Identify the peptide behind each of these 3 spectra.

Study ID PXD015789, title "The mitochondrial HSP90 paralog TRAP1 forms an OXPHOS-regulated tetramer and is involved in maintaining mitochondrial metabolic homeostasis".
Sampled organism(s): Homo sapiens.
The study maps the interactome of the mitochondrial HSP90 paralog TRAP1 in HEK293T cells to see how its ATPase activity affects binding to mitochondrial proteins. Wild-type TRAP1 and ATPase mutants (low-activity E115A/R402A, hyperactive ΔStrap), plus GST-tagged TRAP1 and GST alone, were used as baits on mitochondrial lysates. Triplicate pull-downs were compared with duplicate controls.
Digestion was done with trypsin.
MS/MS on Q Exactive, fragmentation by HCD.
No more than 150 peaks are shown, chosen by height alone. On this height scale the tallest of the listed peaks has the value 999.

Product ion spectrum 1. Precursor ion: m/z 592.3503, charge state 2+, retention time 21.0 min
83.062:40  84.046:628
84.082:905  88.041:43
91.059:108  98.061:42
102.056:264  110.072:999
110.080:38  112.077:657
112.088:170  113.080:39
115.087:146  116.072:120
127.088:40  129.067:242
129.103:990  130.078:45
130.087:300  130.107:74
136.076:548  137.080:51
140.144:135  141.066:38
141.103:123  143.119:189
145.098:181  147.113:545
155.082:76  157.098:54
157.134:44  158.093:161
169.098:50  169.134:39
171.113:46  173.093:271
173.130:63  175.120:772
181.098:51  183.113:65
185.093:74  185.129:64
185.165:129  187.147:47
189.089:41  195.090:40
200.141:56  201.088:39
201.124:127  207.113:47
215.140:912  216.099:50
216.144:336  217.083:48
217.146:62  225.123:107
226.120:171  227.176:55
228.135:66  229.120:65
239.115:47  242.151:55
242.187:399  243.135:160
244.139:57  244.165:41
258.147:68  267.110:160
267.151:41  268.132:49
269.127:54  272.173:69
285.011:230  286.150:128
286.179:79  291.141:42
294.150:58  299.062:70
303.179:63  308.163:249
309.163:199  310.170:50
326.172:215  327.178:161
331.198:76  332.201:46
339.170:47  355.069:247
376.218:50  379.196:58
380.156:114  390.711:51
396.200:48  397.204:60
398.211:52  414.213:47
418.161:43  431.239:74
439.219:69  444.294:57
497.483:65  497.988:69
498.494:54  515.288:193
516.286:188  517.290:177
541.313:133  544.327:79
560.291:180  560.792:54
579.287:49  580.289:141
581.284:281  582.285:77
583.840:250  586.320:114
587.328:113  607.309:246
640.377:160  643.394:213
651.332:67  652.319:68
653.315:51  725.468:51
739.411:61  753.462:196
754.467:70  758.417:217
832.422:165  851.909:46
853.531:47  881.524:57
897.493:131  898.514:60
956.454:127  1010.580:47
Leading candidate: K(+27.99)LRDVLQQR 85%
Calculated monoisotopic mass: 1182.6833 Da
Protein's organism: Homo sapiens
Order not shown by the fragments: K1-R3
Fragment ions:
mz,ion
129.103,a1
175.120,y1
84.046,imm(Q-NH3)
242.187,a2
583.840,precursor-NH3^2
758.417,y6
643.394,y5
753.462,b6
112.088,imm(R-NH3)
158.093,y1-NH3
640.377,b5
541.313,b4
897.493,y7-NH3
286.150,y2-NH3
544.327,y4
130.107,a1 iso1
431.239,y3
754.467,b6 iso1
303.179,y2
881.524,b7
725.468,a6
1010.580,y8-NH3
414.213,y3-NH3
853.531,a7
88.041,imm(D)

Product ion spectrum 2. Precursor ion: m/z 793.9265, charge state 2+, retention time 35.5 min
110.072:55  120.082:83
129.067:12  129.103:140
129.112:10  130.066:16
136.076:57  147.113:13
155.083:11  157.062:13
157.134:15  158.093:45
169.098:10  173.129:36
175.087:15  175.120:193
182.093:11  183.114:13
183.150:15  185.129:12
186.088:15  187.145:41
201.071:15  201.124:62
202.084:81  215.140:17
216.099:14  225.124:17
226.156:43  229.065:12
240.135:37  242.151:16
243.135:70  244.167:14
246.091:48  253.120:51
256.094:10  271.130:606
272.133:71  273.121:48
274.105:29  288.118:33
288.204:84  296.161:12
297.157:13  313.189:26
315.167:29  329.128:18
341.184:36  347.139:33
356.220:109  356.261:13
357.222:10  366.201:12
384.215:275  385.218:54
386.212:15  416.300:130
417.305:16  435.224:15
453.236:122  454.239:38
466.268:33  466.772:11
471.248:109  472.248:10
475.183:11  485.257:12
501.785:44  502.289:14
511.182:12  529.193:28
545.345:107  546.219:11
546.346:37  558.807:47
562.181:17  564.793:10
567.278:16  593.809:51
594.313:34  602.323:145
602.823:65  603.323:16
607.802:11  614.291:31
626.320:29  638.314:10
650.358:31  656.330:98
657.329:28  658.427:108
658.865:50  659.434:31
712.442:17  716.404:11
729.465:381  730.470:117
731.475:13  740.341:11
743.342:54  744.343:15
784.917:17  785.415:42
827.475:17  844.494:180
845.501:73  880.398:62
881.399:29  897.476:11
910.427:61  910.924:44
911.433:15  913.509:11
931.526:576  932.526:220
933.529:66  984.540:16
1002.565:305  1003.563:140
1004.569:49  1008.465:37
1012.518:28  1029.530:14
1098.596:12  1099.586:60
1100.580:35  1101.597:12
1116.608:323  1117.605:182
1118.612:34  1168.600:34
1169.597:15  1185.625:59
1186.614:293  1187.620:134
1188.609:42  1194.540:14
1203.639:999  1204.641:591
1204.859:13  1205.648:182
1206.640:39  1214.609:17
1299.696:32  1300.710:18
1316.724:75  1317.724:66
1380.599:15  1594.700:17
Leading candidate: (+27.99)-ELISNASDALEKLR 85%
Calculated monoisotopic mass: 1585.8312 Da
Protein's organism: Homo sapiens
Order not shown by the fragments: E1-L2
Fragment ions:
mz,ion
1203.639,y11
271.130,b2
1204.641,y11 iso1
931.526,y8
729.465,y6
1116.608,y10
1002.565,y9
1186.614,y11-NH3
384.215,b3
932.526,y8 iso1
175.120,y1
1205.648,y11 iso2
1117.605,y10 iso1
844.494,y7
602.323,y11^2
1003.563,y9 iso1
1187.620,y11-NH3 iso1
416.300,y3
453.236,b4-H2O
730.470,y6 iso1
471.248,b4
356.220,a3
658.427,y5
545.345,y4
656.330,b6
288.204,y2
202.084,internal SN
1316.724,y12
845.501,y7 iso1
272.133,b2 iso1
243.135,a2
933.529,y8 iso2
1317.724,y12 iso1
602.823,y11^2 iso1
201.124,internal IS
1099.586,y10-NH3
1185.625,y11-H2O
385.218,b3 iso1
253.120,b2-H2O
593.809,y11-NH3^2
658.865,y12^2
1004.569,y9 iso2
273.121,internal SNA
558.807,y10^2
158.093,y1-NH3
501.785,y9^2
785.415,precursor-NH3^2
454.239,b4-H2O iso1
546.346,y4 iso1
173.129,internal IS-CO
1100.580,y10-NH3 iso1
1118.612,y10 iso2
594.313,y11-NH3^2 iso1
466.268,y8^2
1299.696,y12-NH3
659.434,y5 iso1
650.358,y12-NH3^2
315.167,internal ISN
274.105,internal ASD
657.329,b6 iso1
1300.710,y12-NH3 iso1
712.442,y6-NH3
784.917,precursor-H2O^2
603.323,y11^2 iso2
567.278,b5-H2O
417.305,y3 iso1
186.088,internal NA
157.134,internal AL-CO
502.289,y9^2 iso1
183.114,internal IS-H2O
731.475,y6 iso2
297.157,internal ISN-H2O
1098.596,y10-H2O
366.201,b3-H2O
185.129,internal AL
913.509,y8-H2O
466.772,y8^2 iso1
638.314,b6-H2O
357.222,a3 iso1
256.094,internal ASD-H2O
472.248,b4 iso1

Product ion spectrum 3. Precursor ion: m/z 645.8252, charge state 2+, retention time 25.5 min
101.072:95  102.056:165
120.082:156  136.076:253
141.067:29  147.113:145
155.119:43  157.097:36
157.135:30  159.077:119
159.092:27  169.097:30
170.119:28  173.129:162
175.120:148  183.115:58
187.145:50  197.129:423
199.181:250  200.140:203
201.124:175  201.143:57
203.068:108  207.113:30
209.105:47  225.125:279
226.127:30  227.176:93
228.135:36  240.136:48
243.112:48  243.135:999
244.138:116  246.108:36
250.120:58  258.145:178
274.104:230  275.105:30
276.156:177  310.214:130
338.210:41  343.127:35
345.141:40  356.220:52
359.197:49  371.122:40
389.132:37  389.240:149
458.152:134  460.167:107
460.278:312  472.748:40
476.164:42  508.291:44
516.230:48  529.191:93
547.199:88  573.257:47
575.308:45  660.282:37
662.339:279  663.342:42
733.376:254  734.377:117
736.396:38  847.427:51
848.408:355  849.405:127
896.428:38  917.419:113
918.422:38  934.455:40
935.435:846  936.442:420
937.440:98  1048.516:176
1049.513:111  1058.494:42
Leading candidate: ELISN(+0.98)ASDALEK 99%
Calculated monoisotopic mass: 1289.6351 Da
Protein's organism: Homo sapiens
Order not shown by the fragments: E1-L2
Fragment ions:
mz,ion
243.135,b2
935.435,y9
936.442,y9 iso1
848.408,y8
460.278,y4
225.125,b2-H2O
662.339,y6
733.376,y7
199.181,internal LI-CO
274.104,internal SN(+0.98)A
258.145,y2-H2O
276.156,y2
1048.516,y10
201.124,internal IS
102.056,a1
173.129,internal IS-CO
389.240,y3
147.113,y1
849.405,y8 iso1
159.077,internal AS
734.377,y7 iso1
244.138,b2 iso1
917.419,y9-H2O
1049.513,y10 iso1
203.068,internal SN(+0.98)
937.440,y9 iso2
227.176,internal LI
183.115,internal IS-H2O
356.220,b3
575.308,y5
663.342,y6 iso1
338.210,b3-H2O
345.141,internal ASDA
918.422,y9-H2O iso1
389.132,internal N(+0.98)ASD
275.105,internal SN(+0.98)A iso1
226.127,b2-H2O iso1
141.067,internal AS-H2O